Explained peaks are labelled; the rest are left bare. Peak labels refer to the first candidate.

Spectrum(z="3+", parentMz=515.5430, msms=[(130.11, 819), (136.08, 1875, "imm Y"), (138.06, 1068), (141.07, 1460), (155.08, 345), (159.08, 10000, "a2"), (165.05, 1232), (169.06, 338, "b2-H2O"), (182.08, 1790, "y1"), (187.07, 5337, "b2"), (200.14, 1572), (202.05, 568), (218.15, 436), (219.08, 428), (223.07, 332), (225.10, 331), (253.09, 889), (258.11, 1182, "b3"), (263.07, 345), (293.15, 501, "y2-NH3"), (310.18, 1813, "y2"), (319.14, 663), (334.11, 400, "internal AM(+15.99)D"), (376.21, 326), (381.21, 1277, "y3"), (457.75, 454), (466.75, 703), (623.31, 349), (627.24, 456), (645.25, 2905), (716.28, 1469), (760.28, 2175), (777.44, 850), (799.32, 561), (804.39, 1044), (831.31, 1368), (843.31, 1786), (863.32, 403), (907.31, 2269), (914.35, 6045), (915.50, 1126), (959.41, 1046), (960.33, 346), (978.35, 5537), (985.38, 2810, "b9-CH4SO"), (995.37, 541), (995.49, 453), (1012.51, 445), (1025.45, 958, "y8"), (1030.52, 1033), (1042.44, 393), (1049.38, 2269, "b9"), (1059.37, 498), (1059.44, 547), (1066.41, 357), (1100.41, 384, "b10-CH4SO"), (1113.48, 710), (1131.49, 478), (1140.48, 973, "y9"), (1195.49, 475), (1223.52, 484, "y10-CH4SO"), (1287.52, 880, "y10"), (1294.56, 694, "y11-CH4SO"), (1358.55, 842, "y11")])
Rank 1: DAAM(+15.99)DEREDDAKY
Chance of being right: 0.99
Monoisotopic mass: 1543.6097 Da; Share of listed intensity explained: 42%; Bonds covered: 8 of 12; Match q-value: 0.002; From protein: Spermatocyte protein spe-11 (spe-11, P54217)

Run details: The sample was taken from Caenorhabditis elegans. Conditions of this sample: strain: syp-4::ha(ie29); gfp::cosa-1(meIs8); genotype: HA-tagged SYP-4, GFP-tagged COSA-1; material: meiotic nuclei from germline; time: young adult (48 hours after L1); medium: peptone-enriched nematode growth medium with E. coli OP50; treatment: bait: anti-HA antibody (SYP-4::HA); extract: anti-HA immunoprecipitation, in-gel digestion. enzyme=chymotrypsin.